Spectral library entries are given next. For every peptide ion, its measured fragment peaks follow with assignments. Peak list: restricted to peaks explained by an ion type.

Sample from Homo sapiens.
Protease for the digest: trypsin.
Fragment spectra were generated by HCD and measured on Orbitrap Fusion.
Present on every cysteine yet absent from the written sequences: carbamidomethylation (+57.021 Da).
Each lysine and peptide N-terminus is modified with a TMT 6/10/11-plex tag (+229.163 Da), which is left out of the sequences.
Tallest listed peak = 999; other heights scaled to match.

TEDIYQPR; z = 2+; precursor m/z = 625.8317
112.087 = 166 = immonium R-NH3 | 136.076 = 657 = immonium Y
158.092 = 152 = y1-NH3 | 175.119 = 400 = y1
230.170 = 955 = intact tag | 255.145 = 508 = y2-NH3
272.171 = 342 = y2 | 331.217 = 102 = b1
460.260 = 110 = b2 | 575.286 = 999 = b3
616.828 = 94 = precursor-H2O(2+) | 676.377 = 448 = y5
688.371 = 585 = b4 | 791.401 = 129 = y6
823.438 = 109 = a5 | 851.434 = 318 = b5
920.444 = 87 = y7 | 979.493 = 152 = b6
How sure: 0.99

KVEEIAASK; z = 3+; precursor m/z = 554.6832
230.170 = 999 = intact tag | 294.217 = 155 = b1(2+)
343.751 = 94 = b2(2+) | 376.275 = 255 = y1
408.272 = 323 = b3(2+) | 463.307 = 379 = y2
472.794 = 846 = b4(2+) | 529.335 = 346 = b5(2+)
534.344 = 423 = y3 | 548.680 = 76 = precursor-H2O(3+)
564.854 = 368 = b6(2+) | 587.427 = 69 = b1
600.373 = 138 = b7(2+) | 605.381 = 554 = y4
718.465 = 182 = y5 | 847.507 = 100 = y6
944.580 = 150 = b4 | 976.548 = 95 = y7
1075.618 = 86 = y8 | 1128.700 = 83 = b6
How sure: 0.99

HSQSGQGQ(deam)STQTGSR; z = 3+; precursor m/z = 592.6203
110.071 = 154 = immonium H | 145.061 = 149 = int(SG)
175.119 = 259 = y1 | 184.118 = 191 = b1(2+)
186.087 = 195 = int(GQ) | 230.170 = 492 = intact tag
282.658 = 292 = b3-H2O(2+) | 291.663 = 356 = b3(2+)
319.172 = 339 = y3 | 326.174 = 302 = b4-H2O(2+)
326.666 = 163 = b4-NH3(2+) | 335.179 = 350 = b4(2+)
339.234 = 177 = a1 | 354.685 = 189 = b5-H2O(2+)
363.690 = 364 = b5(2+) | 367.229 = 751 = b1
403.193 = 161 = y4-NH3 | 420.220 = 507 = y4
427.719 = 151 = b6(2+) | 436.250 = 148 = b2-H2O
447.717 = 176 = b7-NH3(2+) | 454.261 = 611 = b2
456.230 = 218 = b7(2+) | 531.252 = 227 = y5-NH3
548.279 = 451 = y5 | 554.324 = 169 = a3
582.320 = 509 = b3 | 649.326 = 456 = y6
669.352 = 259 = b4 | 726.372 = 448 = b5
736.358 = 999 = y7 | 865.399 = 234 = y8
922.421 = 921 = y9
How sure: 0.95

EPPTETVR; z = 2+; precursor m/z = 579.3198
112.087 = 88 = immonium R-NH3 | 158.092 = 115 = y1-NH3
175.119 = 631 = y1 | 230.170 = 761 = intact tag
257.160 = 76 = y2-NH3 | 274.187 = 70 = y2
331.217 = 520 = a1 | 359.212 = 637 = b1
375.234 = 144 = y3 | 400.218 = 80 = y7(2+)
425.202 = 108 = int(PPTE) | 456.265 = 145 = b2
526.249 = 65 = int(PPTET) | 654.365 = 102 = b4
702.377 = 202 = y6 | 755.405 = 117 = a5
782.402 = 199 = y7-NH3 | 783.407 = 258 = b5
799.429 = 999 = y7 | 866.444 = 57 = b6-H2O
884.454 = 115 = b6
How sure: 0.99